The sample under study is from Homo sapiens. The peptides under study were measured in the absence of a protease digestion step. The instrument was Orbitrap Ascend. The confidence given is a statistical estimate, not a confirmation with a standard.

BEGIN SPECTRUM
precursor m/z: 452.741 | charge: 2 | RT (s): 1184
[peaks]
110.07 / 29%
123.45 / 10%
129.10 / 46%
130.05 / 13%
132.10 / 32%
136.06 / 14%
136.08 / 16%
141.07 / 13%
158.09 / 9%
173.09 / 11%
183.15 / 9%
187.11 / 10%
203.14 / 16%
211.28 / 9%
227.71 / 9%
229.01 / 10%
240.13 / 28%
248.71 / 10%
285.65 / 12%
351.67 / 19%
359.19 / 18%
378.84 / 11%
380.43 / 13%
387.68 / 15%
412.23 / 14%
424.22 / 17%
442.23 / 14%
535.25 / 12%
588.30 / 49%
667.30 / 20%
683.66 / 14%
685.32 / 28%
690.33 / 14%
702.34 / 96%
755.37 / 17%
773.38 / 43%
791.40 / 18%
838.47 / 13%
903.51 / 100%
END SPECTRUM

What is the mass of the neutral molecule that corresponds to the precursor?
903.467 Da, where the mass equals 2 times (m/z − 1.00728).

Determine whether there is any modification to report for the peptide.
No.

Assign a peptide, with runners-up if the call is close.
KETTQNAL (good, 90%)

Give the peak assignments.
132.10 y1; 203.14 y2; 240.13 b2-H2O; 285.65 b5-H2O²⁺; 351.67 b6²⁺; 359.19 b3; 442.23 b4-H2O; 588.30 b5; 685.32 b6-NH3; 702.34 b6; 755.37 b7-H2O; 773.38 b7